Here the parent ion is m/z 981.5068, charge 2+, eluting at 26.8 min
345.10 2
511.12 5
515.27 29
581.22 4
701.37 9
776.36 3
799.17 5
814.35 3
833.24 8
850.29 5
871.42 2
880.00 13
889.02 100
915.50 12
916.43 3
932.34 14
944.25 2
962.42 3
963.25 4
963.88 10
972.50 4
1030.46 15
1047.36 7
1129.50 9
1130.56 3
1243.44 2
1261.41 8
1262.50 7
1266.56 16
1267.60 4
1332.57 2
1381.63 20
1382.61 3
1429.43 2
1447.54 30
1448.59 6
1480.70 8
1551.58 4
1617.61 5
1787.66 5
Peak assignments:
y3 +AVR	345.10
y5 +GI	515.27
y7 +AD	701.37
y8 +I	814.35
y9 +T	915.50
y10 +D	1030.46
y11 +V	1129.50
y12 +H	1266.56
y13 +D	1381.63
y14 +V	1480.70
y15 +A	1551.58
y15(2+)	776.36
y17(2+) +PQ	889.02
b6	581.22
b8 +DH	833.24
b9 +V	932.34
b10 +D	1047.36
b12 +TI	1261.41
b13 +A	1332.57
b14 +D	1447.54
b16 +GI	1617.61
b18 +AV	1787.66
y17-H2O(2+)	880.00
b12-H2O	1243.44
b14-H2O	1429.43
precursor-H2O(2+)	972.50
y9 iso1	916.43
y11 iso1	1130.56
b12 iso1	1262.50
y12 iso1	1267.60
y13 iso1	1382.61
b14 iso1	1448.59
Suggested sequence: GQPQAVDHVDTIADGIAVR [99%]
Mods: none | Calculated monoisotopic mass: 1960.9967 Da | Error: +1.2 ppm | Bonds covered: 14 of 18 | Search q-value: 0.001 | Neutral mass: 1960.999 Da | Order not shown by the fragments: G1-Q2, P3-Q4, G15-I16, A17-V18

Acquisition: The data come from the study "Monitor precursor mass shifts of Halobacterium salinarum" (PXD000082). Species in the dataset: Halobacterium salinarum and Homo sapiens. Recorded for this sample: strain: NRC-1; material: gas vesicle-depleted cell lysate; medium: complex Halobacterium medium with trace metals (CM+). Proteins were subjected to digestion with trypsin. Instrument: LTQ Orbitrap (fragmentation by CID). MS2 resolution: low (0.5 m/z tolerance).